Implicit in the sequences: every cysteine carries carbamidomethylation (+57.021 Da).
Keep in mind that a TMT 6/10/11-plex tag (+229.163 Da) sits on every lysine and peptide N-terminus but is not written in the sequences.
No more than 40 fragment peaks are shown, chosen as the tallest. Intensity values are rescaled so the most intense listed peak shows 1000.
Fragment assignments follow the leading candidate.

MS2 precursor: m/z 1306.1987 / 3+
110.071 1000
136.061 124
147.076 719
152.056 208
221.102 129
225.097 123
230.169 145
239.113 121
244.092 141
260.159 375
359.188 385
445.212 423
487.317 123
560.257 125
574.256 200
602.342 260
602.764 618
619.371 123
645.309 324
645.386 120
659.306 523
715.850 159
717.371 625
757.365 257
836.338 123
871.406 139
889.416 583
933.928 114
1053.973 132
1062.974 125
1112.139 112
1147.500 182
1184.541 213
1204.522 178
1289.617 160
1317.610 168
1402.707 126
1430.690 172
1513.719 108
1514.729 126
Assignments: 147.076 y1 +Q; 260.159 y2 +L; 487.317 b2 +TR; 602.342 b3 +D; 717.371 b4 +D; 359.188 b4++; 889.416 b6 +GD; 445.212 b6++; 1147.500 b8 +EE; 574.256 b8++; 1204.522 b9 +G; 602.764 b9++; 1317.610 b10 +L; 659.306 b10++; 1430.690 b11 +L; 715.850 b11++; 757.365 b5-NH3; 871.406 b6-H2O; 1513.719 b12-H3PO4; 933.928 b15-H3PO4++; 1062.974 b17-H3PO4++; 1289.617 a10; 225.097 internal HS; 244.092 internal QD; 110.071 imm. H; 230.169 cleaved tag; 1514.729 b12-H3PO4 isotope
Best match: TRDDGDEEGLLT[Phospho]HSEEELEHS[Phospho]QDTDADDGALQ [weak, 45%]; alternatively TRDDGDEEGLLT[Phospho]HSEEELEHSQDT[Phospho]DADDGALQ [very weak, 35%]; alternatively another sequence or form [very weak, 20%]

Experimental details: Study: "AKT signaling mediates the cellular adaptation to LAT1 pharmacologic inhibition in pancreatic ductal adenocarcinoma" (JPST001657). The sample derives from Homo sapiens. The digest was prepared with trypsin. Acquired on Q Exactive.